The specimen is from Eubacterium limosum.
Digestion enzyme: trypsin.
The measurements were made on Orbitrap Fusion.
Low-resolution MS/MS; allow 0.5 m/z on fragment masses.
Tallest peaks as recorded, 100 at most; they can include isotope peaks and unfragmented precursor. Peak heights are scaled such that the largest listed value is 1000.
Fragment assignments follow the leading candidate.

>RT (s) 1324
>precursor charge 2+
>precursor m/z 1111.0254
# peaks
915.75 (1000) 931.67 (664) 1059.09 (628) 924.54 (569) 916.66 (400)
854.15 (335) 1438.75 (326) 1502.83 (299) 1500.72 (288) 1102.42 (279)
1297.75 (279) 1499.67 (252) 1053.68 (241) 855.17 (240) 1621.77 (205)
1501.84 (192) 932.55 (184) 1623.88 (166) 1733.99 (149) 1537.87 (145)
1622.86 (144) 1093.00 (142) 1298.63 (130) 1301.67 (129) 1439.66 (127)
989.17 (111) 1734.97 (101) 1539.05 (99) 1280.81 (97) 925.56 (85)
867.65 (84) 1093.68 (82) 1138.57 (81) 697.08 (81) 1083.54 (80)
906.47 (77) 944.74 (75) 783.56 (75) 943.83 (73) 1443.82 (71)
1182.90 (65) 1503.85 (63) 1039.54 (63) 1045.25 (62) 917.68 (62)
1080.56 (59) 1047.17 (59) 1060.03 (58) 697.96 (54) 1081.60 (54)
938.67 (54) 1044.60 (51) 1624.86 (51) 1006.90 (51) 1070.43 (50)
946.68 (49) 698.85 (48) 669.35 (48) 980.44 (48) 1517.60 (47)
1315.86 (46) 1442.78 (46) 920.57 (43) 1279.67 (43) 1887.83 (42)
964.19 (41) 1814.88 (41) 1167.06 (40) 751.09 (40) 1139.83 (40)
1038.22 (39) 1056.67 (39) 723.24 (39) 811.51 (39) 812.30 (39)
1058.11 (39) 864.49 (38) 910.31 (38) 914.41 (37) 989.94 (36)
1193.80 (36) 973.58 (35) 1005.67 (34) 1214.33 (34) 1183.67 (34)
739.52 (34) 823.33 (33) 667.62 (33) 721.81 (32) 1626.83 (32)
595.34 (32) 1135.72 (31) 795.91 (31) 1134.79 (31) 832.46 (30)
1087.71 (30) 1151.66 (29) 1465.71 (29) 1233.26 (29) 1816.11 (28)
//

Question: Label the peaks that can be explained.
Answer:
595.34 y5
739.52 y7 +SG
924.54 y9 +GQ
1039.54 y10 +D
1138.57 y11 +V
1301.67 y12 +Y
1438.75 y13 +H
1537.87 y14 +V
1733.99 y16 +PV
931.67 y17^2 +K
989.17 y18^2 +D
1053.68 y19^2 +E
783.56 b7
920.57 b8 +H
1083.54 b9 +Y
1297.75 b11 +VD
1626.83 b15
1814.88 b17 +TS
906.47 y9-18
1279.67 b11-18
1465.71 b13-17
867.65 y8 or y16^2
1102.42 prec-18^2
925.56 y9 13C
1298.63 b11 13C
1439.66 y13 13C
1539.05 y14 13C
1734.97 y16 13C

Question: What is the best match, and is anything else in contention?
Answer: DEDKPVVHYVDGQSGTSPYK [confident]

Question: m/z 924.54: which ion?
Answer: Peak m/z 924.54 -> y9: the last 9 residues (GQSGTSPYK), charge 1+.

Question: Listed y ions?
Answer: y5, y7, y9, y10, y11, y12, y13, y14, y16, y17, y18 and y19.

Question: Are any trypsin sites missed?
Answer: No.